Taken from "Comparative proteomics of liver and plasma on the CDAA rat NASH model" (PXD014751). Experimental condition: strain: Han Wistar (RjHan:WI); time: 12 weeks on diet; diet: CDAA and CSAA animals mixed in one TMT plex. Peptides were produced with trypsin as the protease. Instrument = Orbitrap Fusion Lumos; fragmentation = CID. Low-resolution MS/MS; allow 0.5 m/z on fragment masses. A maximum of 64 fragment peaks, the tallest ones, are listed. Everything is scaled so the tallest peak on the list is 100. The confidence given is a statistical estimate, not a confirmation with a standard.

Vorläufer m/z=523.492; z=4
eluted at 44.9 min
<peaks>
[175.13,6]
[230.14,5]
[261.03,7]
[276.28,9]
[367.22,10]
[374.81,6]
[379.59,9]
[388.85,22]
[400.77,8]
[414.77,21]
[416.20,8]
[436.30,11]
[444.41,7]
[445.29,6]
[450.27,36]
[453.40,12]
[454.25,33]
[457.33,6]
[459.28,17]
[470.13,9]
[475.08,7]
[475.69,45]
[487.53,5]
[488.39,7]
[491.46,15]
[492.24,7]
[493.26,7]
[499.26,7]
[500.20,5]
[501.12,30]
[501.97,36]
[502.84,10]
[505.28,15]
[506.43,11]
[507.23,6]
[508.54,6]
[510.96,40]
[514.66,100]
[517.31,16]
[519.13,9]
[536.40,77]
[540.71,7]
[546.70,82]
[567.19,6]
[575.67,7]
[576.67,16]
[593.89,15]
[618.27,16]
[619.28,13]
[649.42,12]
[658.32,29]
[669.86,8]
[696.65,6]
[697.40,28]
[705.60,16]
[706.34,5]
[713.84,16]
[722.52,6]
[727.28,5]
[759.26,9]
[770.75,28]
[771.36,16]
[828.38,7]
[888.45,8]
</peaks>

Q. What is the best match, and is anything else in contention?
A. [TMT6plex]-HSPPQEDPC[Carbamidomethyl]SAHGSAER (prob. 99%)

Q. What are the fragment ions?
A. 175.13 [y1], 276.28 [b3^2], 367.22 [b1], 388.85 [b5^2], 436.30 [b2-H2O], 453.40 [b6^2], 454.25 [b2], 510.96 [b7^2], 514.66 [y14^3], 536.40 [y10^2], 546.70 [y15^3], 593.89 [y11^2], 649.42 [y12-H2O^2], 658.32 [y12^2], 722.52 [y13^2], 727.28 [y7], 770.75 [y14^2], 888.45 [b6-NH3]

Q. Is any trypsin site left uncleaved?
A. Missed cleavages: none.

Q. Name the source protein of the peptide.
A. Sphingomyelin phosphodiesterase 2 (Smpd2, Q9ET64), residues 283 to 299.

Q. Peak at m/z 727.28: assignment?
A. m/z 727.28: y7, the last 7 residues (AHGSAER), charge 1+.

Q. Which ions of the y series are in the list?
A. y1, y7, y10, y11, y12, y13, y14 and y15.